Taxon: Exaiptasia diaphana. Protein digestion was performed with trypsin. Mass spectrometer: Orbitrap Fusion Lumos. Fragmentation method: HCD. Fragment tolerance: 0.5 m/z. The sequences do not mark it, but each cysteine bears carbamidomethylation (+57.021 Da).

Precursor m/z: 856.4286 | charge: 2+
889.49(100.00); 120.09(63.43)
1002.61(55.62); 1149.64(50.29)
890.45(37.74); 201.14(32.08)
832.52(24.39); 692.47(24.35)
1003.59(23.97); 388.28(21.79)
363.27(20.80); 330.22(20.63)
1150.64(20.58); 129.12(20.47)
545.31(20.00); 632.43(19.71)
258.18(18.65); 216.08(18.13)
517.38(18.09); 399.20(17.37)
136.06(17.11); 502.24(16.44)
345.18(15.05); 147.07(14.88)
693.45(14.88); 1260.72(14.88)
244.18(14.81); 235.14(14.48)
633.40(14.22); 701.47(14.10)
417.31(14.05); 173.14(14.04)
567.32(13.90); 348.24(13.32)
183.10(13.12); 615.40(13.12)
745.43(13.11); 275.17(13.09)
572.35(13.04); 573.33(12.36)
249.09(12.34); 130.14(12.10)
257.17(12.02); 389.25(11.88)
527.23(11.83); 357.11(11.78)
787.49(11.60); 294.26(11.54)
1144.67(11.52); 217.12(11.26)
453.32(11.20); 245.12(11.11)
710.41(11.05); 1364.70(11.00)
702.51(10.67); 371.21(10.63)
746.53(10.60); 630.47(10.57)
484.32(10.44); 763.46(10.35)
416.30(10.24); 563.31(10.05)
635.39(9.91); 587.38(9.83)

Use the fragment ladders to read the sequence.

With a charge of 2+, the precursor at m/z 856.4286 amounts to 1710.843 Da as a neutral molecule.

y ions in order from the C-terminus, measured from water plus a proton (19.018):
y1 147.07: +128.05 = K/Q
y2 275.17: +128.10 = K/Q
y3 388.28: +113.11 = L/I
y4 517.38: +129.10 = E
y5 632.43: +115.05 = D
y6 745.43: +113.00 = L/I
y7 832.52: +87.09 = S
y8 889.49: +56.97 = G
y9 1002.61: +113.12 = L/I
y10 1149.64: +147.03 = F
y12 1364.70: +215.06 = a gap (could be K/Q + S, or N + T, in either order)
From the last y ion to the whole peptide (MH+): 347.15 = an unresolved gap

For the b series, read from the N-terminus and start from a proton (1.007):
b2 201.14: +200.13 = a gap (could be A + E, or L/I + S, or T + V, in either order)
b3 348.24: +147.10 = F
b5 563.31: +215.07 = a gap (could be K/Q + S, or N + T, in either order)
b6 710.41: +147.10 = F

Together the steps give <200.13>F<215.07>FLGSLDEL(K/Q)(K/Q), with each open stretch written as its mass. L is written for L/I.

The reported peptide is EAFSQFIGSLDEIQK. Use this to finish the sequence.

Gap 200.13 -> EA (200.080)
Gap 215.07 -> SQ (215.091)
The whole peptide comes to 1710.846 Da, against 1710.843 measured.

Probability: 99%
Matched peaks:
imm. F: 120.09
y1-H2O: 129.12
y1: 147.07
a2: 173.14
b2-H2O: 183.10
b2: 201.14
y2-H2O: 257.17
y2-NH3: 258.18
y2: 275.17
b3-H2O: 330.22
b3: 348.24
y3: 388.28
y4: 517.38
b5-H2O: 545.31
b5: 563.31
y5-NH3: 615.40
y5: 632.43
b6: 710.41
y6: 745.43
y7: 832.52
y8: 889.49
y8+i: 890.45
y9: 1002.61
y9+i: 1003.59
y10: 1149.64
y10+i: 1150.64
y11-NH3: 1260.72
y12: 1364.70